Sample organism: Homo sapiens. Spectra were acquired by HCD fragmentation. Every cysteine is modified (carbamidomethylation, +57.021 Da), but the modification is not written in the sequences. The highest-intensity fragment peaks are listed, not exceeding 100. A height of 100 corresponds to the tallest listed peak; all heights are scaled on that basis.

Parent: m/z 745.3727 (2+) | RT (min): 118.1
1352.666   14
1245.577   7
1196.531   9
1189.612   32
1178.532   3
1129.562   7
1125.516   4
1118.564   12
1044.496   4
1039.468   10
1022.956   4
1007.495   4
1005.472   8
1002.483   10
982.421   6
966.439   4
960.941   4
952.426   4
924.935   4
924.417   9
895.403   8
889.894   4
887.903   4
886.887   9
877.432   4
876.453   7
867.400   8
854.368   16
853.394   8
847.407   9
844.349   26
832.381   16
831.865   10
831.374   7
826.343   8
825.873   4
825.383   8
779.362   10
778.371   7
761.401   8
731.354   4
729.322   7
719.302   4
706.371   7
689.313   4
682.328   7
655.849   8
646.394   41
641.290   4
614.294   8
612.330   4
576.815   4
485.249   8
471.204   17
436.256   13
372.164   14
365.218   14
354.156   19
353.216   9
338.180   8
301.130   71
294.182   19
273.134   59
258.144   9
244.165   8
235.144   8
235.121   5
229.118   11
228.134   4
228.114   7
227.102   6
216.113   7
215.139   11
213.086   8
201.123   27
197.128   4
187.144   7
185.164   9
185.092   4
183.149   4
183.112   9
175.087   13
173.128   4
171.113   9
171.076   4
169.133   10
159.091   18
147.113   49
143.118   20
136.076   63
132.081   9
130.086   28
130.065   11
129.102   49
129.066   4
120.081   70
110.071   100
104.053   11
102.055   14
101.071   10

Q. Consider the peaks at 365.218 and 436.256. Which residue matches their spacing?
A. The residue mass of alanine (A) is 71.037, which matches the gap of 71.038.

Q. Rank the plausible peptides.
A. HYALEDDPLAAFK (near certain, 99%)

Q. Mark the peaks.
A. 110.071 = H immonium; 301.130 = b2; 120.081 = F immonium; 136.076 = Y immonium; 273.134 = a2; 129.102 = y1-H2O; 147.113 = y1; 646.394 = y6; 1189.612 = y11; 130.086 = y1-NH3; 844.349 = b7; 354.156 = b3-H2O; 294.182 = y2; 471.204 = b8++; 372.164 = b3; 365.218 = y3; 102.055 = E immonium; 1352.666 = y12; 436.256 = y4; 1118.564 = y10; 353.216 = internal-PLAA; 826.343 = b7-H2O; 485.249 = b4; 213.086 = internal-DP; 614.294 = b5; 729.322 = b6; 876.453 = y8; 185.092 = internal-DP-CO; 1125.516 = b10

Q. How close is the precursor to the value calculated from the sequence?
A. Theory gives m/z 745.3697; the error is then +4.0 ppm.

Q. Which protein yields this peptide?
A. Mitochondrial import inner membrane translocase subunit TIM50 (TIMM50, Q3ZCQ8), residues 300 to 312.